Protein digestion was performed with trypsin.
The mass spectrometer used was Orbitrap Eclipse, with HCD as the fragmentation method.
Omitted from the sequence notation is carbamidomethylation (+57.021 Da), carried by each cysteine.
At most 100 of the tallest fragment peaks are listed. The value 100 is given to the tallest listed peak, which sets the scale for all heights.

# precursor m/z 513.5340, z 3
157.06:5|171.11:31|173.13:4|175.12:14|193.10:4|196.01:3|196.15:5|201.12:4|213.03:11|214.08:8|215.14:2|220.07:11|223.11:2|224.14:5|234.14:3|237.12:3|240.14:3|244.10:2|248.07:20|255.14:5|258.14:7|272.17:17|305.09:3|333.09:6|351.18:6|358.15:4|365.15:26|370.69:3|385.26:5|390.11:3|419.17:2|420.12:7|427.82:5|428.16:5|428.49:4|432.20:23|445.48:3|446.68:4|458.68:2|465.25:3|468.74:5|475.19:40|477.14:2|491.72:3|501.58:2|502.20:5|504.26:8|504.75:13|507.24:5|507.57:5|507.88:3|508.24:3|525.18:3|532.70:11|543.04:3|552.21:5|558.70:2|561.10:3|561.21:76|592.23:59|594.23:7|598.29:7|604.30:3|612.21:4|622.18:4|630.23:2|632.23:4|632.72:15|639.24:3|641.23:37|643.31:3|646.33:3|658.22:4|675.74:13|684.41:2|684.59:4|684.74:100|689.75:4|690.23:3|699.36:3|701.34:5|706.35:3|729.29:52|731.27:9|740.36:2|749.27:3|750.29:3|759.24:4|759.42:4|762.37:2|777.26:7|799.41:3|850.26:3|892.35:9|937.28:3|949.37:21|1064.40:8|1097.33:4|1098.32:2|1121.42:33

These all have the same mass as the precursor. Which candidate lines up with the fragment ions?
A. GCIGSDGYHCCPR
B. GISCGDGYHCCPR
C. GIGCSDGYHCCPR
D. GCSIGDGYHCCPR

Answer: B (GISCGDGYHCCPR). Number of matched b and y ions: 12 for A, 17 for B, 14 for C and 15 for D.

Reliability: 99%
Assigned peaks: 171.11 b2, 173.13 internal IS-28, 175.12 y1, 201.12 internal IS, 220.07 internal SC-28, 240.14 b3-18, 248.07 internal SC, 255.14 y2-17, 258.14 b3, 272.17 y2, 305.09 internal SCG, 333.09 internal CGD, 358.15 internal GYH, 365.15 y5^2+, 390.11 internal CGDG, 420.12 internal SCGD, 427.82 y10^3+, 428.16 y10^3+ isotope, 432.20 y3, 446.68 y6^2+, 532.70 y8^2+, 552.21 y9-18^2+, 561.21 y9^2+, 592.23 y4, 632.23 y10-18^2+, 632.72 y10-17^2+, 641.23 y10^2+, 675.74 y11-18^2+, 684.74 y11^2+, 729.29 y5, 892.35 y6, 949.37 y7, 1064.40 y8, 1121.42 y9